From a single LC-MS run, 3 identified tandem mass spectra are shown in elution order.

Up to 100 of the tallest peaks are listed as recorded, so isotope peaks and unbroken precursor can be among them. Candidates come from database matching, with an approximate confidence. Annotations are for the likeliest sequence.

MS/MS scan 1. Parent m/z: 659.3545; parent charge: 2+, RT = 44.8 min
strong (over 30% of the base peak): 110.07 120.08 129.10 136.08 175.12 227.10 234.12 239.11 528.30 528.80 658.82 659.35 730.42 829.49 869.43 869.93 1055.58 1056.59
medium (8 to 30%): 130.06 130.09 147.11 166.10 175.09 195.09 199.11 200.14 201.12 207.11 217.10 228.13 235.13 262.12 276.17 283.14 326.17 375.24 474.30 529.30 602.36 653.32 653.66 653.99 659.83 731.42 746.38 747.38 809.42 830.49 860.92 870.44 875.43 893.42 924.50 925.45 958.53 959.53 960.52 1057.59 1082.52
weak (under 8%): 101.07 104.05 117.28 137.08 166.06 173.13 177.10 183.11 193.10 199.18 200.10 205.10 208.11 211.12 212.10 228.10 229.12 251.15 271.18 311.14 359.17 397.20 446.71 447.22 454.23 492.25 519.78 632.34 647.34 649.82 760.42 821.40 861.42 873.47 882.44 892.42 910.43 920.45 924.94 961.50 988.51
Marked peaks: [(101.07, "imm. Q"), (120.08, "imm. F"), (173.13, "int(VT-CO)"), (175.12, "y_1+"), (183.11, "int(VT-H2O)"), (199.11, "int(PE-CO)"), (200.14, "int(VQ-CO)"), (201.12, "int(VT)"), (227.10, "int(PE)"), (228.10, "int(PE) 13C"), (228.13, "int(VQ)"), (229.12, "int(EV)"), (234.12, "a_2+"), (235.13, "a_2+ 13C"), (262.12, "b_2+"), (276.17, "y_2+"), (326.17, "int(PEV)"), (359.17, "b_3+"), (375.24, "y_3+"), (454.23, "int(PEVQ)"), (474.30, "y_4+"), (519.78, "y_9-NH3++"), (528.30, "y_9++"), (528.80, "y_9++ 13C"), (529.30, "y_9++ 13C2"), (602.36, "y_5+"), (730.42, "y_6+"), (731.42, "y_6+ 13C"), (829.49, "y_7+"), (830.49, "y_7+ 13C"), (925.45, "b_8-NH3+"), (958.53, "y_8+"), (959.53, "y_8+ 13C"), (1055.58, "y_9+"), (1056.59, "y_9+ 13C"), (1057.59, "y_9+ 13C2")]
Likeliest peptide: NFPEVQQVVTR selected as M+1
ID confidence: firm, 99%
Calculated monoisotopic mass: 1315.6884 Da | Intensity explained: 50% | Bonds covered: 9 of 10 | Order not shown by the fragments: N1-F2

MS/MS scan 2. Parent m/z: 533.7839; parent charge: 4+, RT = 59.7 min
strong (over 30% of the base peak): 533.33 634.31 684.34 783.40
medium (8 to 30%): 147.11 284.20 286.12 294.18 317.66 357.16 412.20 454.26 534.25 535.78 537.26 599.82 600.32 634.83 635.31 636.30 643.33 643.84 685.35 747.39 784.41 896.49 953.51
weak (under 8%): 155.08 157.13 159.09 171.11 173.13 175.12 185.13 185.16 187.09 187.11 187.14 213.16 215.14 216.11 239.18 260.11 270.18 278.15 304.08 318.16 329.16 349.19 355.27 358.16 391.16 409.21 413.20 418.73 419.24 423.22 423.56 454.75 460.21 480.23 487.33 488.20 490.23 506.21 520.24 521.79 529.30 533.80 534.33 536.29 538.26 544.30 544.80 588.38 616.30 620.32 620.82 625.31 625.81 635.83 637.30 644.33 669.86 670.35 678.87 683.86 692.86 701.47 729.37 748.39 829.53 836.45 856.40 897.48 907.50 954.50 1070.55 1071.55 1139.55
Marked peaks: [(147.11, "y_1+"), (155.08, "int(PG)"), (157.13, "int(IA-CO)"), (171.11, "int(VA)"), (185.13, "int(IA)"), (185.16, "int(VL-CO)"), (187.11, "int(SV)"), (187.14, "int(TI-CO)"), (213.16, "int(VL)"), (215.14, "int(TI)"), (260.11, "int(GMA)"), (278.15, "y_2+"), (286.12, "int(PGM)"), (317.66, "y_6++"), (318.16, "y_6++ 13C"), (349.19, "y_3+"), (357.16, "int(PGMA)"), (358.16, "int(PGMA) 13C"), (418.73, "b_8++"), (419.24, "b_8++ 13C"), (454.26, "b_9++"), (480.23, "y_4+"), (488.20, "int(PGMAM)"), (529.30, "b_5+"), (535.78, "b_10++"), (536.29, "b_10++ 13C"), (537.26, "y_5+"), (538.26, "y_5+ 13C"), (599.82, "b_11++"), (600.32, "b_11++ 13C"), (634.31, "y_6+"), (634.83, "b_12-NH3++"), (635.31, "y_6+ 13C"), (643.33, "b_12++"), (643.84, "b_12++ 13C"), (683.86, "b_13-H2O++"), (692.86, "b_13++"), (747.39, "y_7+"), (748.39, "y_7+ 13C"), (836.45, "b_8+"), (907.50, "b_9+"), (1070.55, "b_10+"), (1071.55, "b_10+ 13C")]
Likeliest peptide: KTIADVAHAYQSVLPGMAMK selected as M+1
ID confidence: firm, 99%
Calculated monoisotopic mass: 2130.0966 Da | Intensity explained: 51% | Bonds covered: 13 of 19 | Order not shown by the fragments: K1-D5, V6-H8

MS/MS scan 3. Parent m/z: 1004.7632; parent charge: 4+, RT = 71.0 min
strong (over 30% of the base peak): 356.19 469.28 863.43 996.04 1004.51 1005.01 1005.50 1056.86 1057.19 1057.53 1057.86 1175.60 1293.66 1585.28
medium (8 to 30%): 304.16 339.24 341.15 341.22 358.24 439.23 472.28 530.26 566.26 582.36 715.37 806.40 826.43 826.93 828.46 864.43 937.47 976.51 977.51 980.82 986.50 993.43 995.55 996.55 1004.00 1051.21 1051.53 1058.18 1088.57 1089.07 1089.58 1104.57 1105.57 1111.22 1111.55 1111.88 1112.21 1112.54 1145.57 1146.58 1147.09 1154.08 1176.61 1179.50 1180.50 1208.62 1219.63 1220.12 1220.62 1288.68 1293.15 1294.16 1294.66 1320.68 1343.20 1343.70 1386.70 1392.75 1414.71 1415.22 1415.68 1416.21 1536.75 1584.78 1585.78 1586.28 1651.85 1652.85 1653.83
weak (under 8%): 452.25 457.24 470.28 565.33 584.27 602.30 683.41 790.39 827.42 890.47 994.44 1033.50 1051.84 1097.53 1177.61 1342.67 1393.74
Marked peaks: [(304.16, "y_2+"), (339.24, "int(PLK)"), (341.15, "int(PDQ)"), (341.22, "b_3+"), (356.19, "int(INQ)"), (452.25, "b_4-NH3+"), (457.24, "int(NQIT)"), (469.28, "b_4+"), (530.26, "y_4+"), (565.33, "b_5-NH3+"), (582.36, "b_5+"), (584.27, "int(PDQGSV)"), (683.41, "b_6+"), (806.40, "y_6+"), (826.43, "y_14++"), (826.93, "y_14++ 13C"), (827.42, "y_14++ 13C2"), (828.46, "b_7-H2O+"), (863.43, "y_7+"), (864.43, "y_7+ 13C"), (890.47, "y_15++"), (976.51, "y_8+"), (977.51, "y_8+ 13C"), (995.55, "y_17++"), (996.04, "y_17++ 13C"), (996.55, "y_17++ 13C2"), (1051.21, "b_28+++"), (1051.53, "y_18-NH3++"), (1056.86, "y_28+++"), (1057.19, "y_28+++ 13C"), (1057.53, "y_28+++ 13C2"), (1057.86, "y_28+++ 13C3"), (1088.57, "y_19++"), (1089.07, "y_19++ 13C"), (1089.58, "y_19++ 13C2"), (1104.57, "y_9+"), (1105.57, "y_9+ 13C"), (1111.22, "y_29+++"), (1111.55, "y_29+++ 13C"), (1111.88, "y_29+++ 13C2"), (1112.21, "y_29+++ 13C3"), (1175.60, "y_10+"), (1176.61, "y_10+ 13C"), (1177.61, "y_10+ 13C2"), (1219.63, "y_21++"), (1220.12, "y_21++ 13C"), (1220.62, "y_21++ 13C2"), (1288.68, "y_11+"), (1293.15, "y_22++"), (1293.66, "y_22++ 13C"), (1294.16, "y_22++ 13C2"), (1294.66, "y_22++ 13C3"), (1342.67, "y_23++"), (1414.71, "y_25++"), (1536.75, "y_13-H2O+"), (1584.78, "y_28++"), (1585.28, "y_28++ 13C"), (1585.78, "y_28++ 13C2"), (1586.28, "y_28++ 13C3"), (1651.85, "y_14+"), (1652.85, "y_14+ 13C")]
Likeliest peptide: IINQITYPDQGSVFFDGEPLKPEHIAQIGYLPEER selected as M+2
ID confidence: good, 95%
Calculated monoisotopic mass: 4013.0211 Da | Intensity explained: 71% | Bonds covered: 21 of 34 | Order not shown by the fragments: I1-N3, P8-Q10, G11-S12, F15-D16, G17-E18, P19-L20, P22-H24, Y30-L31, P32-E33, E34-R35

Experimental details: Species sampled: Maribacter sp. MAR_2009_72. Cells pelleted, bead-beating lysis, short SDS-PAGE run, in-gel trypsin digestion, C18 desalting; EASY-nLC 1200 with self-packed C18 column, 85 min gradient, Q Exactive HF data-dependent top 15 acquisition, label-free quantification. Conditions of this sample: strain: MAR_2009_72 (DSM 29384); material: cells; medium: HaHa_100V with 0.3 g/L casamino acids; treatment: galactose; dose: 2 g/L; time: harvest at OD600 0.25. Proteins were cut into peptides with trypsin. Acquisition: HCD on Q Exactive HF.